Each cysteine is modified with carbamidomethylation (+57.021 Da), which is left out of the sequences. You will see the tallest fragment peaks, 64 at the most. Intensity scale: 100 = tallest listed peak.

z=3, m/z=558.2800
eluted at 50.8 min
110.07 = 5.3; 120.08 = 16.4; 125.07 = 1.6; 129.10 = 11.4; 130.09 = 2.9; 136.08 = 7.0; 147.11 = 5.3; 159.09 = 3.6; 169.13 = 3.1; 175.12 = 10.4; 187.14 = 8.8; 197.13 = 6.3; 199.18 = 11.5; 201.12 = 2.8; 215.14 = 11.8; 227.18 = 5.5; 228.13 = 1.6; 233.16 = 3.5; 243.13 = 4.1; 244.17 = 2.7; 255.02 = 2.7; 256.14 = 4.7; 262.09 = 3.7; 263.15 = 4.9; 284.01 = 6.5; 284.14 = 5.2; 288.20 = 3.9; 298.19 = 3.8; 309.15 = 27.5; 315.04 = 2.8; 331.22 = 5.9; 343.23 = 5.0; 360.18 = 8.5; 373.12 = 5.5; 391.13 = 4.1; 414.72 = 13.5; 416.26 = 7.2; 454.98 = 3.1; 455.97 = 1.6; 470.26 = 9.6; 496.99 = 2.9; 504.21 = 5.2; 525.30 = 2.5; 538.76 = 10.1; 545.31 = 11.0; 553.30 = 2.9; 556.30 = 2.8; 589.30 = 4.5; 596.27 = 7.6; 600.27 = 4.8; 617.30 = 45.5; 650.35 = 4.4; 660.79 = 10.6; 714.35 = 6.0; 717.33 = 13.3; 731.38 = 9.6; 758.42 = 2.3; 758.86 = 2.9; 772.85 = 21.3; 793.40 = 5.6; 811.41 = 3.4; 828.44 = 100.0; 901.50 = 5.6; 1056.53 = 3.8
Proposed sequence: LLENM(ox)PMPWEQIR
Conf.: high, 99%
PTMs: oxidation on M5; Molecular formula: C74H117N19O21S2; Bonds covered: 10 of 12; From protein: Pre-mRNA-processing-splicing factor 8 (PRPF8, Q6P2Q9); Residues: 102-114; Protein's organism: Homo sapiens
Ions assigned: 828.44 y6, 617.30 b5, 414.72 y6++, 215.14 internal-LE-CO, 199.18 a2, 545.31 y4, 175.12 y1, 470.26 b4, 731.38 y5, 416.26 y3, 714.35 b6, 227.18 b2, 373.12 internal-ENM(ox)-H2O, 504.21 internal-LENM(ox), 284.14 internal-PW, 600.27 b5-NH3, 256.14 internal-PW-CO, 589.30 a5, 650.35 b6-CH4SO, 243.13 internal-LE, 391.13 internal-ENM(ox), 288.20 y2, 1056.53 y8, 262.09 internal-NM(ox), 159.09 imm W, 811.41 y6-NH3, 553.30 b5-CH4SO

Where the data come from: The biological material was derived from Homo sapiens. Protease used: trypsin. Tandem mass spectra were obtained by HCD.